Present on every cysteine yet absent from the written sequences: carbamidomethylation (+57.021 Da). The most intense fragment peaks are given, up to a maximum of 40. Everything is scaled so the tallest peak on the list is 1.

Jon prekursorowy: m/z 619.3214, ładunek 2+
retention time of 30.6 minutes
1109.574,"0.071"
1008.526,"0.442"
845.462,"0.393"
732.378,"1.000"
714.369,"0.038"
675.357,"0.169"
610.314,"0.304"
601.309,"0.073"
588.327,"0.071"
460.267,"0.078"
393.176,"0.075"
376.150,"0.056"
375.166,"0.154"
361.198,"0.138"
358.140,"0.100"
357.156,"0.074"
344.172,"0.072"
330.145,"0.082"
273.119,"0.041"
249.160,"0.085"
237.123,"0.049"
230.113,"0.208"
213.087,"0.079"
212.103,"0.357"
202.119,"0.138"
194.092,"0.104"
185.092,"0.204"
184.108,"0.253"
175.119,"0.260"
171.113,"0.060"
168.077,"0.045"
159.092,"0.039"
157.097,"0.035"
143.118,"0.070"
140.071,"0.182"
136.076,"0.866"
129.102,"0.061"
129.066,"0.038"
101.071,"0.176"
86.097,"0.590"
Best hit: QTYLGSQVWR
Reliability: 99%
Molecular formula: C56H84N16O16
Calculated monoisotopic mass: 1236.6251 Da
Cleavages seen: 9 of 9
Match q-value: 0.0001
Organism: Thermoclostridium stercorarium
Observed mass: 1236.628 Da
Matched peaks: 86.097: immonium L/I, 101.071: a1+, 136.076: immonium Y, 143.118: int(LG-CO), 159.092: immonium W, 171.113: int(LG), 175.119: y1+, 202.119: a2+, 212.103: b2-H2O+, 213.087: b2-NH3+, 230.113: b2+, 273.119: int(GSQ), 344.172: y2-NH3+, 361.198: y2+, 375.166: b3-H2O+, 376.150: b3-NH3+, 393.176: b3+, 460.267: y3+, 588.327: y4+, 610.314: parent-H2O++, 675.357: y5+, 714.369: y6-H2O+, 732.378: y6+, 845.462: y7+, 1008.526: y8+, 1109.574: y9+

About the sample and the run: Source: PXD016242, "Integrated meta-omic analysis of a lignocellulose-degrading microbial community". Experimental condition: organism: SEM1b microbial consortium (Ruminiclostridium thermocellum, Coprothermobacter proteolyticus, Methanothermobacter thermautotrophicus and others); material: cells from culture; medium: spruce cellulose medium; time: 23 h. The digest was prepared with trypsin. Fragmentation: HCD; instrument: Q Exactive.